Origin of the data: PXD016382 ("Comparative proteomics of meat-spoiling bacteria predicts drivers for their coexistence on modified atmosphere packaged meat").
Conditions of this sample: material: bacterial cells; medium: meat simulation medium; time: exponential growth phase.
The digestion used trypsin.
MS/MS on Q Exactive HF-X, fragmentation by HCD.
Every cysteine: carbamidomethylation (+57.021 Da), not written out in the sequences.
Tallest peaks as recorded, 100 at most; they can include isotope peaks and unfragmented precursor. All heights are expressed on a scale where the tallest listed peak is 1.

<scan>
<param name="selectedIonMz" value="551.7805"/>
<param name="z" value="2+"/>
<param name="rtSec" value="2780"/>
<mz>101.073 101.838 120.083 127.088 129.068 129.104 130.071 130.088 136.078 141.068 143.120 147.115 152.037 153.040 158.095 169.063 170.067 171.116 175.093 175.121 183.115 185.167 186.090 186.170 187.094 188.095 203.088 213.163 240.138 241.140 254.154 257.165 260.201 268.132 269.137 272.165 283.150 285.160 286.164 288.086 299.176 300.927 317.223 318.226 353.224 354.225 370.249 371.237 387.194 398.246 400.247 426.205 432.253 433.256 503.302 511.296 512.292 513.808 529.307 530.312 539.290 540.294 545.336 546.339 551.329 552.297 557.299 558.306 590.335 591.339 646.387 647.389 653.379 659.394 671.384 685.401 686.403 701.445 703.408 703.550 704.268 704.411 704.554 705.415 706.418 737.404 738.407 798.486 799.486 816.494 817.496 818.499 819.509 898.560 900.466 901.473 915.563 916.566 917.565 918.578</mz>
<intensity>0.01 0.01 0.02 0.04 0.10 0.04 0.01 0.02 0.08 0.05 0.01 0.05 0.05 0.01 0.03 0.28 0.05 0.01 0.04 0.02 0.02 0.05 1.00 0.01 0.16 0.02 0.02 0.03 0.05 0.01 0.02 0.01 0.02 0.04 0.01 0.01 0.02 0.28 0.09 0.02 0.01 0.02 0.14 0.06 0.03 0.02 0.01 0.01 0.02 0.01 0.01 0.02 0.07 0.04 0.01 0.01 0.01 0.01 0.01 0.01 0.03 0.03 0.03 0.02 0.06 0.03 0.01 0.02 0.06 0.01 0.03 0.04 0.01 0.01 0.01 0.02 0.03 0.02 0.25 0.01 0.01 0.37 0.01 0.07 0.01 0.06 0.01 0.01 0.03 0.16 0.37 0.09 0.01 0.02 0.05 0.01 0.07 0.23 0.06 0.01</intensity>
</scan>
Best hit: AMYFSASGLR
Posterior probability: 0.90
Chemical formula: C49H75N13O14S
Calculated mass: 1101.5277 Da
Mass error: +17.0 ppm
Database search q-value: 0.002
Protein match: MFS transporter (BTBSAS_10181, A0A1D2LE94)
Protein positions: 356-365
Taxon: Brochothrix thermosphacta
Observed mass: 1101.546 Da
Matched peaks: 120.083 (immonium F), 136.078 (immonium Y), 158.095 (y(1)-NH3), 175.093 (a(2)), 175.121 (y(1)), 203.088 (b(2)), 432.253 (y(4)), 433.256 (y(4) M+1), 503.302 (y(5)), 590.335 (y(6)), 591.339 (y(6) M+1), 737.404 (y(7)), 738.407 (y(7) M+1), 900.466 (y(8)), 901.473 (y(8) M+1)